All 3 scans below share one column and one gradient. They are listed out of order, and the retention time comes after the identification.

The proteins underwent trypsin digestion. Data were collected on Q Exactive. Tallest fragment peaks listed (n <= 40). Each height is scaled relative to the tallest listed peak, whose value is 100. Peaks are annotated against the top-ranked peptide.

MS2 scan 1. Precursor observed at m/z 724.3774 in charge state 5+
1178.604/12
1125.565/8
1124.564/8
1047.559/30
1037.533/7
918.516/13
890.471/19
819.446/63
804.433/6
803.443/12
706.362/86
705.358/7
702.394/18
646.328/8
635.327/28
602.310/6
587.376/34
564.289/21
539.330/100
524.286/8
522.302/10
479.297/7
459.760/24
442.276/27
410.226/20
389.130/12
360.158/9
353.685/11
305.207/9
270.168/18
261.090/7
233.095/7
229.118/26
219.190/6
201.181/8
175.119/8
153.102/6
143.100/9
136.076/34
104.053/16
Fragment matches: 104.053 M immonium; 136.076 Y immonium; 175.119 y1; 229.118 int(VE); 233.095 int(EM-CO); 261.090 int(EM); 270.168 y5(2+); 360.158 int(VEM); 389.130 int(PMC[Carbamidomethyl]); 442.276 y4; 522.302 y5-NH3; 539.330 y5; 564.289 b3; 587.376 int(PGK[iTRAQ8plex]); 635.327 b4; 702.394 y6; 706.362 b5; 803.443 y7; 819.446 b6; 890.471 y8; 918.516 b7; 1037.533 y9; 1047.559 b8; 1124.564 y10; 1125.565 y10 iso1; 1178.604 b9
Leading candidate: [iTRAQ8plex]-SGDAAIVEMIPGK[iTRAQ8plex]PMC[Carbamidomethyl]VESFSTYPPLGR (prob. 99%)
RT (min): 55.2

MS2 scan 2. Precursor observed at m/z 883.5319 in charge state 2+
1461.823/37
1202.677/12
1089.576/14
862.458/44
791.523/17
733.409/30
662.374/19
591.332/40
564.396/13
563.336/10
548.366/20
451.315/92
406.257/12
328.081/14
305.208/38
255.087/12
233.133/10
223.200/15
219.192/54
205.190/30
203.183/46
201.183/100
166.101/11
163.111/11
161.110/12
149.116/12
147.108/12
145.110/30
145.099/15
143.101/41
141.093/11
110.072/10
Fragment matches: 305.208 intact tag; 406.257 b1; 451.315 y1; 563.336 a3; 564.396 y2; 591.332 b3; 662.374 b4; 733.409 b5; 791.523 y5; 862.458 b6; 1089.576 b9
Leading candidate: [iTRAQ8plex]-TGQAAELGGLLK[iTRAQ8plex] (prob. 99%)
RT (min): 37.9

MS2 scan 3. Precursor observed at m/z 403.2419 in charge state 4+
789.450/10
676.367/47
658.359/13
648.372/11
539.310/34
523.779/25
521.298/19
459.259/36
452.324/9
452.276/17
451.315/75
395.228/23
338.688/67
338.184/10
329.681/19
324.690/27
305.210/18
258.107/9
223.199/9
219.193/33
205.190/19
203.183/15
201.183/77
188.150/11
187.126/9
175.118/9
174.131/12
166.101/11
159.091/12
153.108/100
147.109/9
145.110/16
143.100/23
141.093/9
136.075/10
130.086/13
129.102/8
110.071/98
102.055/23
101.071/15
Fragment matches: 101.071 Q immonium; 102.055 E immonium; 110.071 H immonium; 258.107 int(QE); 305.210 intact tag; 329.681 b3-H2O(2+); 338.688 b3(2+); 395.228 b4(2+); 451.315 y1; 452.276 b1; 459.259 b5(2+); 521.298 b2-H2O; 523.779 b6(2+); 539.310 b2; 648.372 a3; 658.359 b3-H2O; 676.367 b3; 789.450 b4
Leading candidate: [iTRAQ8plex]-FSHIQELK[iTRAQ8plex] (prob. 99%)
RT (min): 23.5